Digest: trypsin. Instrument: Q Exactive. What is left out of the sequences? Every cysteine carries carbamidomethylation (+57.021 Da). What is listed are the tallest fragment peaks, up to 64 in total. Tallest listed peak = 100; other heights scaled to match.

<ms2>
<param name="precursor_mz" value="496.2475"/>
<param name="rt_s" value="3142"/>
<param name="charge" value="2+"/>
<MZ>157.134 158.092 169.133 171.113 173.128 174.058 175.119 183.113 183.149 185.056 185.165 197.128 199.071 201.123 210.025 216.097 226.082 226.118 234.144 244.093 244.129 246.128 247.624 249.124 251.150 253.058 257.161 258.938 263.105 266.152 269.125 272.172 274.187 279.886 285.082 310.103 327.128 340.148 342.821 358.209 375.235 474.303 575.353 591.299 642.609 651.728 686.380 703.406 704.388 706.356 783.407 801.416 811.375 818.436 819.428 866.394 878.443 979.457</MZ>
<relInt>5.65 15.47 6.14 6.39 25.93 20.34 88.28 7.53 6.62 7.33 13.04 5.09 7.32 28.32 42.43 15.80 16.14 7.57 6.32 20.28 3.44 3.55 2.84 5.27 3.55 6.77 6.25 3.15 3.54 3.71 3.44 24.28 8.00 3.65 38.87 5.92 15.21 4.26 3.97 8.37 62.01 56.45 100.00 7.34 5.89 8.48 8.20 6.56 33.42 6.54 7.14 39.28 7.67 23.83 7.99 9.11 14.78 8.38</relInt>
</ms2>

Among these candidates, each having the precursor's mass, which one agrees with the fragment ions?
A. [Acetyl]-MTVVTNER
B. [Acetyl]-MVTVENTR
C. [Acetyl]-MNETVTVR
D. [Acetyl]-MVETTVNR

[Acetyl]-MNETVTVR, option C. Ion matches (b and y): 3 for A, 3 for B, 8 for C and 3 for D.

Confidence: confident, 99%
Annotation: 175.119 (y(1)), 274.187 (y(2)), 375.235 (y(3)), 474.303 (y(4)), 575.353 (y(5)), 704.388 (y(6)), 818.436 (y(7)), 174.058 (b(1)), 158.092 (y(1)-NH3), 257.161 (y(2)-NH3), 358.209 (y(3)-NH3), 686.380 (y(6)-H2O), 801.416 (y(7)-NH3), 173.128 (internal TV-CO), 183.113 (internal TV-H2O), 201.123 (internal TV), 216.097 (internal NE-CO), 226.082 (internal NE-H2O), 244.093 (internal NE)